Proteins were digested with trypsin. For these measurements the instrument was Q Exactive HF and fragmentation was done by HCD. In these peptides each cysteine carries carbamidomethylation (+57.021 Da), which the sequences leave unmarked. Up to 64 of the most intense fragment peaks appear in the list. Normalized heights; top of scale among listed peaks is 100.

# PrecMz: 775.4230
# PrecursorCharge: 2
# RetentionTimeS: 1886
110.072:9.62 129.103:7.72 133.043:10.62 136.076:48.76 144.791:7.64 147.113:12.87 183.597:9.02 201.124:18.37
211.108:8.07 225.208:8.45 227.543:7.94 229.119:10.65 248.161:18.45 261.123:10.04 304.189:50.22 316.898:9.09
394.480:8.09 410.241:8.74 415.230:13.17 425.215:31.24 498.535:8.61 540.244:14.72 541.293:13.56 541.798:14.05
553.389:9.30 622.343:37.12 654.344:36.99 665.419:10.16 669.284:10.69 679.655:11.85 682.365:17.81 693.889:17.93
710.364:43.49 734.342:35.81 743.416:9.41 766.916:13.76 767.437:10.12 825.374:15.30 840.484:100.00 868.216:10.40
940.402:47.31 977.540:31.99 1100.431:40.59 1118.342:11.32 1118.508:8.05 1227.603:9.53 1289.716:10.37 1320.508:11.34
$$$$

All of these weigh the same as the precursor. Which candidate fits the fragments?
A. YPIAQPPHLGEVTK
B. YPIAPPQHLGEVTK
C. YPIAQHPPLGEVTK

Choice C, YPIAQHPPLGEVTK. A count of matched b and y ions gives 6 for A, 5 for B and 8 for C.

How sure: 0.99
Fragment matches: 110.072 [imm. H] | 129.103 [y_1-H2O] | 136.076 [imm. Y] | 147.113 [y_1] | 248.161 [y_2] | 261.123 [b_2] | 410.241 [internal PIAQ] | 682.365 [a_6] | 693.889 [y_13^2] | 710.364 [b_6] | 766.916 [precursor-NH3^2] | 840.484 [y_8] | 977.540 [y_9] | 1289.716 [y_12]